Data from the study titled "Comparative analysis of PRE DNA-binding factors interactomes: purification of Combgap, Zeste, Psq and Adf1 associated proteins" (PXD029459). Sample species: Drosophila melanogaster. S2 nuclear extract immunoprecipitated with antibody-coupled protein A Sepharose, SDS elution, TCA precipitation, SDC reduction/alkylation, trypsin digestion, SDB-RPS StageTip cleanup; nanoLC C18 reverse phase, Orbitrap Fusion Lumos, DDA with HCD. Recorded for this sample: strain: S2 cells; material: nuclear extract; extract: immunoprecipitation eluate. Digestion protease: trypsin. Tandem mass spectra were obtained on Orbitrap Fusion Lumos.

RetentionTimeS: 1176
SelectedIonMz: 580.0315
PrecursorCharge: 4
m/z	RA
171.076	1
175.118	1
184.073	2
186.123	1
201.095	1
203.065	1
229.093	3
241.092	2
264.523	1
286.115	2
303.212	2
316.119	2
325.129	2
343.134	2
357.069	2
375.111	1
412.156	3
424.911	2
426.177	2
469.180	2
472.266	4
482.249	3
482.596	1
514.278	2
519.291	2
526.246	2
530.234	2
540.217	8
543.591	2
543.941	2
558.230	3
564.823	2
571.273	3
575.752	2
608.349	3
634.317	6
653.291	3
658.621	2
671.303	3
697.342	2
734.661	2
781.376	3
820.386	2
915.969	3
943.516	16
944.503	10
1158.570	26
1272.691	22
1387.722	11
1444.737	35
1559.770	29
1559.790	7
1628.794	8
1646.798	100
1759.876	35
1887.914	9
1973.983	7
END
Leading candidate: GGGGGGSGALSDGDGSGKPLVDSEKR (confident)
Mods: none
Molecular formula: C92H153N31O39
Monoisotopic mass: 2316.0942 Da
Precursor mass error: +1.2 ppm
Explained intensity: 78%
Bond coverage: 18 of 25
Source protein: Activator protein 4 (crp, Q9V406)
Assigned peaks: 175.118 [y1]; 303.212 [y2]; 519.291 [y4]; 634.317 [y5]; 943.516 [y8]; 472.266 [y8^2]; 564.823 [y10^2]; 608.349 [y11^2]; 1272.691 [y12]; 1387.722 [y13]; 1444.737 [y14]; 482.249 [y14^3]; 1559.770 [y15]; 1646.798 [y16]; 1759.876 [y17]; 915.969 [y18^2]; 1887.914 [y19]; 229.093 [b4]; 286.115 [b5]; 343.134 [b6]; 558.230 [b9]; 671.303 [b10]; 1628.794 [y16-18]; 325.129 [b6-18]; 412.156 [b7-18]; 469.180 [b8-18]; 540.217 [b9-18]; 653.291 [b10-18]; 530.234 [a9]; 186.123 [internal GK]; 203.065 [internal SD]